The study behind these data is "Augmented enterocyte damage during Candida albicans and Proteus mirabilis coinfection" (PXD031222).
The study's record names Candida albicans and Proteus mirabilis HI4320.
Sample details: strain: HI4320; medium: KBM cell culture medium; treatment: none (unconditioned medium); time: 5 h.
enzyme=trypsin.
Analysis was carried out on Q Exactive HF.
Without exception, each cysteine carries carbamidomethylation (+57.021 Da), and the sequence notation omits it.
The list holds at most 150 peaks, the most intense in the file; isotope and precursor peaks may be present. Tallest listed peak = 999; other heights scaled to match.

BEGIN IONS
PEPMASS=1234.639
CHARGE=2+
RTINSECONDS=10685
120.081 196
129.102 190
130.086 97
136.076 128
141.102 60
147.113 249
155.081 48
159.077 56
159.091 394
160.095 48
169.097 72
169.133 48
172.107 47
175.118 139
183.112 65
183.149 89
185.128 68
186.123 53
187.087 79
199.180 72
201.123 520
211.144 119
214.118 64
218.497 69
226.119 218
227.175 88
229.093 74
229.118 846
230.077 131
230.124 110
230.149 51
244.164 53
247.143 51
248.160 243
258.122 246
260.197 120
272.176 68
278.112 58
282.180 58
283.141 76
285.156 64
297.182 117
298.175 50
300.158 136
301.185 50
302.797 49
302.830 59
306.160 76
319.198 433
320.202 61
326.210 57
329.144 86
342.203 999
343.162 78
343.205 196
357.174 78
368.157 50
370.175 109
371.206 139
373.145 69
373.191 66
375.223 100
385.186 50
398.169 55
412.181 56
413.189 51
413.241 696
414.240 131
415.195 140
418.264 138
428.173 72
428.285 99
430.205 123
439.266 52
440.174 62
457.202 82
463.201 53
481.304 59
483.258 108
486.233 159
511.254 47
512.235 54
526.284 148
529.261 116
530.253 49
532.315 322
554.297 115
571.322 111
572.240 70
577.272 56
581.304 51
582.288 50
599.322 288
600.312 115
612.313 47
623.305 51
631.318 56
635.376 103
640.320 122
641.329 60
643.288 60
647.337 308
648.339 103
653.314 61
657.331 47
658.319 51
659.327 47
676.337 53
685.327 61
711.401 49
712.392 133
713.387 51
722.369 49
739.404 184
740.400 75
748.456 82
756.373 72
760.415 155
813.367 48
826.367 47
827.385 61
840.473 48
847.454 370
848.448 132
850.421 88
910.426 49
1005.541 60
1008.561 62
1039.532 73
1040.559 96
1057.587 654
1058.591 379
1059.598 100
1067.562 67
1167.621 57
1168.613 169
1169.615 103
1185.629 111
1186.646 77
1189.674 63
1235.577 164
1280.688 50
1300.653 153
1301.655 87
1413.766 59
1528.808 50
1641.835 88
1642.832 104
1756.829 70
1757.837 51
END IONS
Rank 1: DLLAWLDNNLDQPLSLDNVATK (confidence 99%)
Chemical formula: C109H174N28O37 | Calculated mass: 2467.2595 Da | Intensity explained: 64% | Organism: Proteus mirabilis | Precursor neutral mass: 2467.263 Da
Fragment ions:
y1-18	129.102
y1-17	130.086
y1	147.113
imm W	159.091
imm W M+1	160.095
internal PL-28	183.149
internal LA	185.128
internal NV-28	186.123
internal LL-28	199.180
a2	201.123
internal PL	211.144
internal NV	214.118
internal QP	226.119
internal LL	227.175
internal NN	229.093
b2	229.118
internal DN	230.077
b2 M+1	230.124
y2-18	230.149
y2	248.160
internal AW	258.122
internal NVA	285.156
internal PLS	298.175
y3-18	301.185
y3	319.198
y3 M+1	320.202
internal DNV	329.144
b3	342.203
internal LDN	343.162
b3 M+1	343.205
internal LDQ	357.174
internal LAW	371.206
b4	413.241
b4 M+1	414.240
internal WLD	415.195
y4	418.264
internal LDNN	457.202
internal AWLD	486.233
internal PLSLD	526.284
y5	532.315
a5	571.322
b5-18	581.304
b5	599.322
y6	647.337
y6 M+1	648.339
b6	712.392
y7	760.415
y8	847.454
y10-17	1040.559
y10	1057.587
y10 M+1	1058.591
y10 M+2	1059.598
y11-18	1167.621
b10	1168.613
b10 M+1	1169.615
y11	1185.629
y12	1300.653
y12 M+1	1301.655
y13	1413.766
y15	1641.835
y15 M+1	1642.832